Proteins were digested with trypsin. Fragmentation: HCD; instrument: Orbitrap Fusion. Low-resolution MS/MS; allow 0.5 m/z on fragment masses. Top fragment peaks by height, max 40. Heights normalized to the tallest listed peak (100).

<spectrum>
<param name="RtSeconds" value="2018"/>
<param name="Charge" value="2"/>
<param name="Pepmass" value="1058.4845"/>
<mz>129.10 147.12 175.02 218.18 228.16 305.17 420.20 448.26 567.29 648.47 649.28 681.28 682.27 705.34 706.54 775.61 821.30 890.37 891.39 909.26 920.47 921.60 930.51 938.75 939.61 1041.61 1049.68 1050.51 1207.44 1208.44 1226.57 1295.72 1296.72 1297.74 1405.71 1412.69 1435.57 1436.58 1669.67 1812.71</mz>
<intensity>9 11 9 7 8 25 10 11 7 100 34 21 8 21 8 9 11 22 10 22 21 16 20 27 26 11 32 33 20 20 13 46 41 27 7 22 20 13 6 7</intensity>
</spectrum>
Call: KYRPETDMADLDNFDSAK (confident, 99%)
Modifications: none
Calculated monoisotopic mass: 2114.9579 Da
Precursor error: -1.6 ppm
Intensity explained: 33%
Backbone bonds with an ion: 8 of 17
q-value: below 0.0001
Peak labels:
mz,ion
129.10,y1-18
147.12,y1
218.18,y2
305.17,y3
420.20,y4 or a3
448.26,b3
567.29,y5
681.28,y6
682.27,y6 iso1
775.61,b13^2 or b6
890.37,b7
909.26,y8
1049.68,p-18^2
1207.44,b10
1226.57,y11
1435.57,b12
1436.58,b12 iso1